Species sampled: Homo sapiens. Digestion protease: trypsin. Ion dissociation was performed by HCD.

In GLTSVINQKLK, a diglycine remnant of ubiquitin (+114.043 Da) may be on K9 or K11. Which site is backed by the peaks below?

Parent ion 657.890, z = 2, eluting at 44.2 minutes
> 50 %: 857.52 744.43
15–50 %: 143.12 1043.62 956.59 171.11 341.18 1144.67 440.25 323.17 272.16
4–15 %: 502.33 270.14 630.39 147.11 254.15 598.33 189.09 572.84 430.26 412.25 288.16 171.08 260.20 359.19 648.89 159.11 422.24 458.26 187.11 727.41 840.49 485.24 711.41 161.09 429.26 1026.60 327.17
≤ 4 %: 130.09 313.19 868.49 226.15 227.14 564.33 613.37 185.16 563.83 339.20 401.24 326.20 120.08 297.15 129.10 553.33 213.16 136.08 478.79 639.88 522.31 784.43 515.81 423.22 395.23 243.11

Localized to K9: GLTSVINQK[GG]LK. Localization to K9 is in line with y1 at 147.11 and y2 at 260.20; localization to K11 is not.

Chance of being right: 0.99
Marked peaks:
* 147.11 = y1
* 260.20 = y2
* 502.33 = y3
* 630.39 = y4
* 744.43 = y5
* 857.52 = y6
* 429.26 = y6++
* 956.59 = y7
* 478.79 = y7++
* 1043.62 = y8
* 522.31 = y8++
* 1144.67 = y9
* 572.84 = y9++
* 171.11 = b2
* 272.16 = b3
* 359.19 = b4
* 458.26 = b5
* 129.10 = y1-H2O
* 130.09 = y1-NH3
* 613.37 = y4-NH3
* 727.41 = y5-NH3
* 840.49 = y6-NH3
* 1026.60 = y8-NH3
* 564.33 = y9-NH3++
* 254.15 = b3-H2O
* 341.18 = b4-H2O
* 440.25 = b5-H2O
* 553.33 = b6-H2O
* 143.12 = a2
* 430.26 = a5
* 648.89 = p-H2O++
* 159.11 = internal-SV-CO
* 161.09 = internal-TS-CO
* 171.08 = internal-TS-H2O
* 185.16 = internal-VI-CO
* 187.11 = internal-SV
* 189.09 = internal-TS
* 213.16 = internal-VI
* 243.11 = internal-NQ
* 270.14 = internal-TSV-H2O
* 288.16 = internal-TSV
* 401.24 = internal-LTSV
* 485.24 = internal-NQK[GG]
* 598.33 = internal-INQK[GG]